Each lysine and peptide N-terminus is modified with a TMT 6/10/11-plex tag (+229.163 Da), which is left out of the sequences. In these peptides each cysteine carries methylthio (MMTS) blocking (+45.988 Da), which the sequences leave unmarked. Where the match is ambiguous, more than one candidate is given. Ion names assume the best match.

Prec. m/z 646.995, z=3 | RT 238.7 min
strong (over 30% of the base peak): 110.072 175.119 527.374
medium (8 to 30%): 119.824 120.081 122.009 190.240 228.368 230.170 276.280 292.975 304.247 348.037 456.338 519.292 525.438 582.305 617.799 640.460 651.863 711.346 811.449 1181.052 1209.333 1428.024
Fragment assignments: y(1) +R at 175.119, y(4) +LYM at 582.305, y(5) +E at 711.346, b(2) +IL at 456.338, b(3) +A at 527.374, b(4) +L at 640.460, Imm-H at 110.072, intact tag at 230.170
Suggested sequence: ILALCMGNHELYMR (0.90)
Modified residues: only the fixed ones
Molecular formula: C81[13C]4H140N21[15N]O21S4
Calculated mass: 1937.9551 Da
Bonds covered: 6 of 13
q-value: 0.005
Observed mass: 1937.963 Da
Residues whose order the peaks leave open: I1-L2, C5-H9, L11-M13

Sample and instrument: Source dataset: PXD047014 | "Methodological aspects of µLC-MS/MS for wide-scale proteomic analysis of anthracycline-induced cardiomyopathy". The material is from Oryctolagus cuniculus. Sample conditions: strain: New Zealand White; material: left ventricular myocardium; tmt channels: daunorubicin-treated and saline control, 3 animals each. The peptides result from digestion with trypsin. Instrument: Q Exactive; fragmentation: HCD.